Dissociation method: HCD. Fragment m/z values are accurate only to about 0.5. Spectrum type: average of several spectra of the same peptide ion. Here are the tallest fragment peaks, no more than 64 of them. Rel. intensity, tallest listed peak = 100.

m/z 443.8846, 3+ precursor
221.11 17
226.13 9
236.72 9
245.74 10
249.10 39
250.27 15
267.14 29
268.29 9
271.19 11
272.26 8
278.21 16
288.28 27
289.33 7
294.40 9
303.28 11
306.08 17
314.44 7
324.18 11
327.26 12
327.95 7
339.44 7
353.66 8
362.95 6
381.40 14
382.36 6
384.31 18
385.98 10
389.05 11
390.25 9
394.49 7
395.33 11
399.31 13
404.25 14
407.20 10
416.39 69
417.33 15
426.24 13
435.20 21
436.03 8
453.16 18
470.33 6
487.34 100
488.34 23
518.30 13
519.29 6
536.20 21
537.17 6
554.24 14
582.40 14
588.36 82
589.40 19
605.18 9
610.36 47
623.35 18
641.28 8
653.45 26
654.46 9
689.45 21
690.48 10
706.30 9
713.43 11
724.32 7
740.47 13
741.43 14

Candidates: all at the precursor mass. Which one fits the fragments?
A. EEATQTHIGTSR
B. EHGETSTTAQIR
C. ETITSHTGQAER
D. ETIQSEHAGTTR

B - EHGETSTTAQIR. Matched b and y ions per candidate: 5 for A, 12 for B, 2 for C and 1 for D.

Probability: 0.99
Peak labels: 487.34 (y4), 588.36 (y5), 416.39 (y3), 249.10 (b2-H2O), 267.14 (b2), 288.28 (y2), 488.34 (y4 13C), 536.20 (b5-H2O), 435.20 (b4-H2O), 689.45 (y6), 589.40 (y5 13C), 453.16 (b4), 417.33 (y3 13C), 554.24 (b5), 399.31 (y3-NH3), 271.19 (y2-NH3), 389.05 (y7^2), 324.18 (b3), 690.48 (y6 13C), 436.03 (b4-H2O 13C), 641.28 (b6), 724.32 (b7-H2O), 537.17 (b5-H2O 13C), 470.33 (y4-NH3)